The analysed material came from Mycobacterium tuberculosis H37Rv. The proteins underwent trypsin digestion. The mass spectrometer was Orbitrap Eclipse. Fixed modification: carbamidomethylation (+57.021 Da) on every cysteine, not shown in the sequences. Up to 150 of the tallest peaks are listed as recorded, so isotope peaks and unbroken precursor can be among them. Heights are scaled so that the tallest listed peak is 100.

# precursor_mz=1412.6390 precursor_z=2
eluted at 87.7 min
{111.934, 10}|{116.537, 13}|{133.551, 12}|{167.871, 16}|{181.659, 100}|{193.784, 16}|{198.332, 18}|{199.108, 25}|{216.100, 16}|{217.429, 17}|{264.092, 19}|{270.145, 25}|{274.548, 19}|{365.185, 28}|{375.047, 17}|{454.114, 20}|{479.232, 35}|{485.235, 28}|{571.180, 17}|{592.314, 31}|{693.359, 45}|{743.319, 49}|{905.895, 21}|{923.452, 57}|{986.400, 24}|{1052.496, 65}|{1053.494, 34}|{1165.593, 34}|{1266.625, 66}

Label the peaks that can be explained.
m/z 199.11: b2
m/z 216.10: internal-SQ
m/z 270.15: b3
m/z 365.19: y3
m/z 479.23: y4
m/z 485.24: b5
m/z 592.31: y5
m/z 693.36: y6
m/z 743.32: b7
m/z 923.45: y8
m/z 986.40: b10
m/z 1052.50: y9
m/z 1053.49: y9 M+1
m/z 1165.59: y10
m/z 1266.63: y11

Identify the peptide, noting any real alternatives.
TPASQEEGGEGGEETVTIETETLNSMK, very strong, 99%

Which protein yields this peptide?
Chaperone protein HtpG (htpG, P9WMJ7), residues 222 to 248.

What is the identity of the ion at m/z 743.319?
The peak at m/z 743.319 is the ion b7, which here means the first 7 residues (TPASQEE), charge 1+.